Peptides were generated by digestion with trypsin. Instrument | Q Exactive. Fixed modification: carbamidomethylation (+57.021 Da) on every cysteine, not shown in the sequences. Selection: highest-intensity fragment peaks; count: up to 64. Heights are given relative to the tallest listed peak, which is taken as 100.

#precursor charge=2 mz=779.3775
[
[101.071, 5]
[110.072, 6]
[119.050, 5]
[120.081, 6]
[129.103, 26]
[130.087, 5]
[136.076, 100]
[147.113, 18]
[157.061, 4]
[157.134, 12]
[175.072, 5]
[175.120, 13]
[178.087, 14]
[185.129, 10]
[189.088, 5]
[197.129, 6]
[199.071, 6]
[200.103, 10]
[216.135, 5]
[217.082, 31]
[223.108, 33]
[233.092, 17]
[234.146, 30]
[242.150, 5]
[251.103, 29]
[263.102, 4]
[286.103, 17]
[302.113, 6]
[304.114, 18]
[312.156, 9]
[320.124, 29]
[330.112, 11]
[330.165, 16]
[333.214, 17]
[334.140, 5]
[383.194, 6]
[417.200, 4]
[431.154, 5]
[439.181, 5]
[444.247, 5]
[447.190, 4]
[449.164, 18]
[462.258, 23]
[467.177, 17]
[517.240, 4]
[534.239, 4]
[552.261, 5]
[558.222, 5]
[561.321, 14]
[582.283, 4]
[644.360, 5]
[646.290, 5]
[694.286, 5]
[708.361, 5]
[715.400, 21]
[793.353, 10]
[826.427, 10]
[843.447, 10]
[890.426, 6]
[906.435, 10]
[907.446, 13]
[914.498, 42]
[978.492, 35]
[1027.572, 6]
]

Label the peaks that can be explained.
101.071: Imm-Q
129.103: y1-H2O
130.087: y1-NH3
136.076: Imm-Y
147.113: y1
157.061: SS-H2O internal
157.134: IA-CO internal
175.072: SS internal
185.129: IA internal
189.088: SE-CO internal
199.071: SE-H2O internal
200.103: AQ internal
216.135: y2-H2O
217.082: SE internal
223.108: a2
233.092: b2-H2O
234.146: y2
251.103: b2
286.103: SSE-H2O internal
304.114: SSE internal
312.156: SEI-H2O internal
320.124: b3-H2O
330.165: SEI internal
333.214: y3
417.200: SSEI internal
439.181: a4
444.247: y4-H2O
447.190: AM[+15.9949]VE internal
449.164: b4-H2O
462.258: y4
467.177: b4
561.321: y5
644.360: y6-CH4SO
708.361: y6
715.400: y7-CH4SO
890.426: y8-NH3
907.446: y8
914.498: y9-CH4SO
978.492: y9

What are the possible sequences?
YSSEIAQAM[+15.9949]VEVSK, 0.99

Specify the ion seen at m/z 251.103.
That peak, m/z 251.103, is b2: the first 2 residues (YS), charge 1+.

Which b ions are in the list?
b2 and b4.